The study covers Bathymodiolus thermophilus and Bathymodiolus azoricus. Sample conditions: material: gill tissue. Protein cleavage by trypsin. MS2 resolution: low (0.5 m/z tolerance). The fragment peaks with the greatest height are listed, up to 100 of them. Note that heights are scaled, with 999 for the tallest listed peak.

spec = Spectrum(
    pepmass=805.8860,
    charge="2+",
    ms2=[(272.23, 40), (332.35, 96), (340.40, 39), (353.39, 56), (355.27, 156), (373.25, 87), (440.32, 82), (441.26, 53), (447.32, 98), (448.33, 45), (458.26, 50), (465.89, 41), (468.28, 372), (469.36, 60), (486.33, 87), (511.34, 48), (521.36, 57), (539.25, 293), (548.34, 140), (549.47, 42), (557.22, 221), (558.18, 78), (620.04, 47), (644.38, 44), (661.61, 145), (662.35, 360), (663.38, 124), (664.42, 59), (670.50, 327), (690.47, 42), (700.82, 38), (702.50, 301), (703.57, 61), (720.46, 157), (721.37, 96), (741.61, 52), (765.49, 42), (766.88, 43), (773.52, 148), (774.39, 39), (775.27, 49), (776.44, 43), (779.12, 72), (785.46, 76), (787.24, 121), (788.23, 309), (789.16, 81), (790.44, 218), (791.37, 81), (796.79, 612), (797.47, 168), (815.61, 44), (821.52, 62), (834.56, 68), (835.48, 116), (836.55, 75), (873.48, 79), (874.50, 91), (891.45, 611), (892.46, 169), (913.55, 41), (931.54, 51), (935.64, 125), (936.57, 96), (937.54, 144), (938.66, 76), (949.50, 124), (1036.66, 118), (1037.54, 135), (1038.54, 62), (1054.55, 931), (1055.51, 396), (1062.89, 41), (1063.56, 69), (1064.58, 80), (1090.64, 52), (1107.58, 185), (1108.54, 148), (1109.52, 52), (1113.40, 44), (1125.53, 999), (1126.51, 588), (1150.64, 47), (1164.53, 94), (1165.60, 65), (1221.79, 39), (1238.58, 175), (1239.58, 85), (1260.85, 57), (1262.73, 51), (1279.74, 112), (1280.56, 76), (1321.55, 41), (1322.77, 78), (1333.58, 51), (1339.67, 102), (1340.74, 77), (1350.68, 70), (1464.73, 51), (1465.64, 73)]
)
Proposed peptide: DGVTIAYTQNTDANK
Confidence: 0.99
Modifications: none | Elemental formula: C67H107N19O27 | Mass error: -0.6 ppm | Share of listed intensity explained: 70% | Backbone bonds with an ion: 12 of 14 | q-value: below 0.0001 | Order taken from the database: D1-V3
Fragment annotation: y3 (332.35), y4 (447.32), y5 (548.34), y6 (662.35), y7 (790.44), y8 (891.45), y9 (1054.55), y10 (1125.53), y11 (1238.58), y12 (1339.67), y12 2+ (670.50), b3 (272.23), b4 (373.25), b5 (486.33), b6 (557.22), b7 (720.46), b8 (821.52), b9 (949.50), b10 (1063.56), b11 (1164.53), b12 (1279.74), b13 (1350.68), b14 (1464.73), y6-H2O (644.38), y8-H2O (873.48), y8-NH3 (874.50), y9-NH3 (1037.54), y10-H2O (1107.58), b4-H2O (355.27), b5-H2O (468.28), b6-H2O (539.25), b9-H2O (931.54), b13-NH3 (1333.58), a5 (458.26), parent-H2O 2+ (796.79), b5-H2O iso1 (469.36), y5 iso1 (549.47), b6 iso1 (558.18), y6 iso1 (663.38), b7 iso1 (721.37), y7 iso1 (791.37), y8 iso1 (892.46), y9-NH3 iso1 (1038.54), y9 iso1 (1055.51), y10 iso1 (1126.51), b11 iso1 (1165.60), y11 iso1 (1239.58), b12 iso1 (1280.56), y12 iso1 (1340.74)